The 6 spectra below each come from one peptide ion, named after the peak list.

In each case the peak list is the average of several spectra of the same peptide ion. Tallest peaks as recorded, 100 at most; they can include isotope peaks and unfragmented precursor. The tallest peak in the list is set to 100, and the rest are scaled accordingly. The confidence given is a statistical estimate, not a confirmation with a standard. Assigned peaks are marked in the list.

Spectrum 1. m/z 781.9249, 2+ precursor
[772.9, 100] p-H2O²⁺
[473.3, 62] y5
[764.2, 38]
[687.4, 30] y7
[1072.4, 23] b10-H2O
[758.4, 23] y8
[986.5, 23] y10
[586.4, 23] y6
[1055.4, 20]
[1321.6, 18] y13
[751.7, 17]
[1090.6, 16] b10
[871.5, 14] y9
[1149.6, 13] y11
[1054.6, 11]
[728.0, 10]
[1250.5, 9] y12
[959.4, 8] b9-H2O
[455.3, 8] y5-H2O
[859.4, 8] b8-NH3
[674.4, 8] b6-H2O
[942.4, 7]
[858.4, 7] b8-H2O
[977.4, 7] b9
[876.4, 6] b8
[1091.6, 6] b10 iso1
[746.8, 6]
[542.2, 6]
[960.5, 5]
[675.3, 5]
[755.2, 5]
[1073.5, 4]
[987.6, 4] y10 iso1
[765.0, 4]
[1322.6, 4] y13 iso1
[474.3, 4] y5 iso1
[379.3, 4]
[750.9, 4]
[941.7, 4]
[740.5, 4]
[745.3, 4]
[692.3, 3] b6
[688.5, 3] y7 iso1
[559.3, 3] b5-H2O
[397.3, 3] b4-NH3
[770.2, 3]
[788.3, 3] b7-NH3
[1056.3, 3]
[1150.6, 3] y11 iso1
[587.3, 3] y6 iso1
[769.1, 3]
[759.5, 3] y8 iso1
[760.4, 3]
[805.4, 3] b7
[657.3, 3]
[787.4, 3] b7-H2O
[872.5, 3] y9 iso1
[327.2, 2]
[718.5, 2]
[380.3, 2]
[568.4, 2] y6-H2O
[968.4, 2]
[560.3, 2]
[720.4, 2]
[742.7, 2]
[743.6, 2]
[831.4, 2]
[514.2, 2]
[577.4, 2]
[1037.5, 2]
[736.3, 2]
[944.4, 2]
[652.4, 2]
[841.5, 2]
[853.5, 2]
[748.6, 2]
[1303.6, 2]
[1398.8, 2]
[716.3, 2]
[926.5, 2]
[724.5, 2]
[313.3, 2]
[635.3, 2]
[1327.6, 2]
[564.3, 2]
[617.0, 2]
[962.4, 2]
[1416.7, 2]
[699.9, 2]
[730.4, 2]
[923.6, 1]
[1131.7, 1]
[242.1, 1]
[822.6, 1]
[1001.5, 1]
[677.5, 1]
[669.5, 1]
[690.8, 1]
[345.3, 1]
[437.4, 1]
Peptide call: QIATYDLATLPGTAK
Confidence: confident, 99%

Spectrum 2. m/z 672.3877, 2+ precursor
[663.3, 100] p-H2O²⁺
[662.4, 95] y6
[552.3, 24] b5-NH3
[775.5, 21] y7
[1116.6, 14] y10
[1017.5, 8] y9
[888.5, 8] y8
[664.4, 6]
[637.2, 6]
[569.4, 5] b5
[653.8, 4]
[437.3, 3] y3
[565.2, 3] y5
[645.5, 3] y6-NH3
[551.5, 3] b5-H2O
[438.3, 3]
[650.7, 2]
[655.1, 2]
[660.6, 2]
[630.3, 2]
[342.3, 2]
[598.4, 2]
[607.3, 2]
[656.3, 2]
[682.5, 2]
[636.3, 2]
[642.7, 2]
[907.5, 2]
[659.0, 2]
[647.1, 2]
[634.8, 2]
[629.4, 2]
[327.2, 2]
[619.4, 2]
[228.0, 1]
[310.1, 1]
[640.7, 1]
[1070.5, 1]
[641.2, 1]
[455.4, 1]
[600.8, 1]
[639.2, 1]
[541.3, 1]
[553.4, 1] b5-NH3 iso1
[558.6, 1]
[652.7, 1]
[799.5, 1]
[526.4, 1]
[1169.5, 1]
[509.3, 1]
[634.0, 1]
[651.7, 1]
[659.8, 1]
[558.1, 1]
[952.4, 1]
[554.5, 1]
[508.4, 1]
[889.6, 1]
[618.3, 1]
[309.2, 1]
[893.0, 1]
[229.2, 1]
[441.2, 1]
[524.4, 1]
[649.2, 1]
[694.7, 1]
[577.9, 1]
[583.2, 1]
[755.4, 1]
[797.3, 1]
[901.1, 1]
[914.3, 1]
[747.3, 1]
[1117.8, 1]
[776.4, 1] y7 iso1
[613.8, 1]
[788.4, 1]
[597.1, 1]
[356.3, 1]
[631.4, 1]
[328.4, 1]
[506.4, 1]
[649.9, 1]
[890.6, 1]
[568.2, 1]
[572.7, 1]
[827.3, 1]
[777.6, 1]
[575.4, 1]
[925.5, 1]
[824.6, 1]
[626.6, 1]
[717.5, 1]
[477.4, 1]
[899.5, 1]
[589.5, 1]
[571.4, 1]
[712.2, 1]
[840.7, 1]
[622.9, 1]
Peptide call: QVVELLPGAYVR
Confidence: confident, 99%

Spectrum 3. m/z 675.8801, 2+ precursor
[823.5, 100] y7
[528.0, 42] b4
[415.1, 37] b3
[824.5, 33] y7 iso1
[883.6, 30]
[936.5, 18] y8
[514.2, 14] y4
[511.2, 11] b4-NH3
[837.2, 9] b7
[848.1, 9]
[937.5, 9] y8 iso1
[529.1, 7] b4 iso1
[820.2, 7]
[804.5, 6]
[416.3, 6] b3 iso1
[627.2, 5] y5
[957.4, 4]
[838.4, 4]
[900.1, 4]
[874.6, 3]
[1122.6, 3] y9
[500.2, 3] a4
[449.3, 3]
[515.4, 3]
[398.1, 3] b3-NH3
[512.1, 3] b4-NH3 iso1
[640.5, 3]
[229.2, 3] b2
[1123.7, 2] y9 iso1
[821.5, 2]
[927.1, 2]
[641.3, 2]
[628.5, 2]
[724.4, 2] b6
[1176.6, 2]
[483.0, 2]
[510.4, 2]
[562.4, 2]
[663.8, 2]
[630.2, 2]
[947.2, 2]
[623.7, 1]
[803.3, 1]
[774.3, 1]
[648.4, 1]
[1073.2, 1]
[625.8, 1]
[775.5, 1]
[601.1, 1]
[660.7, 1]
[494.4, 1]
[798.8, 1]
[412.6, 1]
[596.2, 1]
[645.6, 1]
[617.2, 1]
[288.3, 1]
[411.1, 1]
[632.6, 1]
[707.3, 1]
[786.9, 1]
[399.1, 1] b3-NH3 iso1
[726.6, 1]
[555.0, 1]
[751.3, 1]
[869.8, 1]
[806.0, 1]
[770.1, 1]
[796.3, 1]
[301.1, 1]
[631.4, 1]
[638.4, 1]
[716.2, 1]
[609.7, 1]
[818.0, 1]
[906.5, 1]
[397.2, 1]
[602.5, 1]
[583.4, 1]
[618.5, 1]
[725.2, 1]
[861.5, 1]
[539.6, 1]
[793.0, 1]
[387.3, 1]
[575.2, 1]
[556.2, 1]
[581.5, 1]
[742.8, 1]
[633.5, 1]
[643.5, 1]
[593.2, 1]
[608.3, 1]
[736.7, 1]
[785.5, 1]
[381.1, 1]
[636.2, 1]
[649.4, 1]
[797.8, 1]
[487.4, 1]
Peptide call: NNWLPVLPELR
Confidence: confident, 99%

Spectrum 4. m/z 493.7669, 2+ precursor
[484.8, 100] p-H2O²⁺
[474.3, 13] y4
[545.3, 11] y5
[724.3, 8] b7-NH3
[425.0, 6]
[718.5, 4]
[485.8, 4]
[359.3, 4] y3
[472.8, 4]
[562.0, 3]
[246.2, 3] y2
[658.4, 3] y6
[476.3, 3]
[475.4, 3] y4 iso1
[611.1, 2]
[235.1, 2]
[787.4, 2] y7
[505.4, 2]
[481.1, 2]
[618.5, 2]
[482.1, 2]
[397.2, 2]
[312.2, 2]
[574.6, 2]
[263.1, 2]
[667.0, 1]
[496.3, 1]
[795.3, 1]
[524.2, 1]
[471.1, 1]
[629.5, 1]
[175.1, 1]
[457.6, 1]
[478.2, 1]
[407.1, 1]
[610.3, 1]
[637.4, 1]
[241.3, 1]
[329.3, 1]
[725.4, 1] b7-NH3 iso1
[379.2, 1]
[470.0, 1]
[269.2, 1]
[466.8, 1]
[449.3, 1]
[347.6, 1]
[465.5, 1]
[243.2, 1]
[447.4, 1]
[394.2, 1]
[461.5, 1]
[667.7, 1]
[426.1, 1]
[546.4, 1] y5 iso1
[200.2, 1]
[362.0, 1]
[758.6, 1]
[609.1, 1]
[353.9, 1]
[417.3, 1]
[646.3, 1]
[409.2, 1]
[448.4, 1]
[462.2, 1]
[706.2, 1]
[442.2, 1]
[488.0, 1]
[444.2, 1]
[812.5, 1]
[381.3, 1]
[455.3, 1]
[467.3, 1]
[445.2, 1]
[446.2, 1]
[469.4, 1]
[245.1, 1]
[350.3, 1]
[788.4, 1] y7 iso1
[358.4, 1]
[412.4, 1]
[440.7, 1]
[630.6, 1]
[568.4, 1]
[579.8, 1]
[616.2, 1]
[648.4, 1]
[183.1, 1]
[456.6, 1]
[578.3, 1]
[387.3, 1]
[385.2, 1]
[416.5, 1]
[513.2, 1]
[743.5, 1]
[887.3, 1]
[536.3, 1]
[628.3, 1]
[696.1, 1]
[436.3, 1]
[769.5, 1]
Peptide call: QAELADLAR
Confidence: confident, 99%

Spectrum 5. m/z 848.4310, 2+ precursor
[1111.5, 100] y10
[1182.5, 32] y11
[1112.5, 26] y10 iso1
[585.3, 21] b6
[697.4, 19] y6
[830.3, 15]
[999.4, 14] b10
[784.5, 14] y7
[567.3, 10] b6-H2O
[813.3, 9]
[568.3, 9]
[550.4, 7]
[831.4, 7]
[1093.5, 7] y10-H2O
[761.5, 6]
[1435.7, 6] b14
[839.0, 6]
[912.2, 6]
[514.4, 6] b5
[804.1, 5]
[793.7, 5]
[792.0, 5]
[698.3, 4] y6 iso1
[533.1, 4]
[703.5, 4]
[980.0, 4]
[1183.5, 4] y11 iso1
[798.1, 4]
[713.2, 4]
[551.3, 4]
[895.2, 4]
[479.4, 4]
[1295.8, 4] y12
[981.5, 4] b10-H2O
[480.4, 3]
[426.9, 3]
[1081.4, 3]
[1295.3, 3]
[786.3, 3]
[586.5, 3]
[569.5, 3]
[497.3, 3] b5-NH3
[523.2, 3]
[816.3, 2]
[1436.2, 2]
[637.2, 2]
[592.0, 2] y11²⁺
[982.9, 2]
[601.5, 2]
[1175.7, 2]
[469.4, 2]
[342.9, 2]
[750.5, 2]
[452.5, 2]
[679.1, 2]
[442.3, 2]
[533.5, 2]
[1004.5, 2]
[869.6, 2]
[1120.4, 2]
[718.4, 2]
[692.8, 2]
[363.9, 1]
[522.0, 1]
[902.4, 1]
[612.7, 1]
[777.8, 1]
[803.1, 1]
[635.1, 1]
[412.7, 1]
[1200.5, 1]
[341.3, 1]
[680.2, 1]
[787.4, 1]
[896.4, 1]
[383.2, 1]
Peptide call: NASQLAPTESPPEINK
Confidence: fairly confident, 90%

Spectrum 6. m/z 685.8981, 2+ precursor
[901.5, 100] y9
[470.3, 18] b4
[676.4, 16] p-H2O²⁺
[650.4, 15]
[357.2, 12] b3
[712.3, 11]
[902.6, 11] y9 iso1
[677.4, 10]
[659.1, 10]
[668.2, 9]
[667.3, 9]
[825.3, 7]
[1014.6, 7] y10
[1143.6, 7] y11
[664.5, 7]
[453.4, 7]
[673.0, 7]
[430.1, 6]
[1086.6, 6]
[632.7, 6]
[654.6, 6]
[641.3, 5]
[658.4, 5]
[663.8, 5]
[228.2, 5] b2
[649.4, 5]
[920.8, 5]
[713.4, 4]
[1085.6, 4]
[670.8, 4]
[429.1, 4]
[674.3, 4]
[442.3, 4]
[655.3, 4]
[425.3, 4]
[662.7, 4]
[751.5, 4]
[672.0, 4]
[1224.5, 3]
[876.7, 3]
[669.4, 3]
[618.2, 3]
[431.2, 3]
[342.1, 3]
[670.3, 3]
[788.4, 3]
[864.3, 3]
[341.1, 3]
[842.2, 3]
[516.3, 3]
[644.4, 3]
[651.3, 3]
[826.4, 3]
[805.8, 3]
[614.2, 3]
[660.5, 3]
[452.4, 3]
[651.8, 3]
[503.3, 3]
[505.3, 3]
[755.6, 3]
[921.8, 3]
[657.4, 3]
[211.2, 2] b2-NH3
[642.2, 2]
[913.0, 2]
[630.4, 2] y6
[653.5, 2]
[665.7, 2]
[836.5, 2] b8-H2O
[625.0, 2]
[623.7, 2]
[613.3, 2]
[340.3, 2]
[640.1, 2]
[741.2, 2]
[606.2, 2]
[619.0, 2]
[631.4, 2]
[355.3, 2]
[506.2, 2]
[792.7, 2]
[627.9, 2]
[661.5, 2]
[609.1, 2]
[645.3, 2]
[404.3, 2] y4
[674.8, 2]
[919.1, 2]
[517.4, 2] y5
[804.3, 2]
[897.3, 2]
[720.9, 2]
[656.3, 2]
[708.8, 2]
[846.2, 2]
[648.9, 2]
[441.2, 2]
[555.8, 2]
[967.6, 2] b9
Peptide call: LNEIPSSILGSIK
Confidence: confident, 99%

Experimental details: The sample material stems from Schizosaccharomyces pombe. How were the ions fragmented? By CID. The fragment scans are low resolution (about ±0.5 m/z).